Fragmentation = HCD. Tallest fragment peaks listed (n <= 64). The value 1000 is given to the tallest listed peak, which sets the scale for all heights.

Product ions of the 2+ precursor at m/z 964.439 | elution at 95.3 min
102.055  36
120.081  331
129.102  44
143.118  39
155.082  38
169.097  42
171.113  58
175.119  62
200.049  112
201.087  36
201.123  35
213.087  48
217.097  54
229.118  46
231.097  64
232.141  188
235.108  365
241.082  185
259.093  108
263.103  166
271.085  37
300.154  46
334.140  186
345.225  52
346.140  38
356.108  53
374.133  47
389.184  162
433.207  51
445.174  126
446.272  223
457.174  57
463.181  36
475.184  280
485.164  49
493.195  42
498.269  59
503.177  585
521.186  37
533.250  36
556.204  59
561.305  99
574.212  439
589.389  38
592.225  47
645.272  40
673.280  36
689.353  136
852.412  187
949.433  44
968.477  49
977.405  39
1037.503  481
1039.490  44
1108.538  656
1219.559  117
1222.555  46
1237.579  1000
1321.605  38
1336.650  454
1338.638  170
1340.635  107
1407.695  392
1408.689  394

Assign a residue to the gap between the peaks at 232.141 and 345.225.
Peak-to-peak difference 113.084; matches leucine or isoleucine (L/I), residue mass 113.084.

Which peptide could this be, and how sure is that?
* EEN(+0.98)FAVEAANYQDTIGR (0.99)

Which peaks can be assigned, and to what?
| m/z | ion |
|---|---|
| 102.055 | a1 |
| 120.081 | F immonium |
| 143.118 | internal AV-CO |
| 171.113 | internal AV |
| 175.119 | y1 |
| 201.087 | internal EA |
| 201.123 | internal VE-CO |
| 229.118 | internal VE |
| 231.097 | a2 |
| 232.141 | y2 |
| 235.108 | internal N(+0.98)F-CO |
| 241.082 | b2-H2O |
| 259.093 | b2 |
| 263.103 | internal N(+0.98)F |
| 300.154 | internal AVE |
| 334.140 | internal N(+0.98)FA |
| 345.225 | y3 |
| 356.108 | b3-H2O |
| 433.207 | internal N(+0.98)FAV |
| 446.272 | y4 |
| 463.181 | internal EN(+0.98)FA |
| 493.195 | a4 |
| 503.177 | b4-H2O |
| 521.186 | b4 |
| 561.305 | y5 |
| 574.212 | b5-H2O |
| 592.225 | b5 |
| 673.280 | b6-H2O |
| 689.353 | y6 |
| 949.433 | y8-NH3 |
| 1037.503 | y9 |
| 1108.538 | y10 |
| 1219.559 | y11-H2O |
| 1237.579 | y11 |
| 1336.650 | y12 |
| 1407.695 | y13 |
| 1408.689 | y13 isotope |

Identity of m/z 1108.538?
m/z 1108.538 represents y10, namely the last 10 residues (AANYQDTIGR), charge 1+.

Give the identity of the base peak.
What appears at m/z 1237.579 is y11, namely the last 11 residues (EAANYQDTIGR), charge 1+.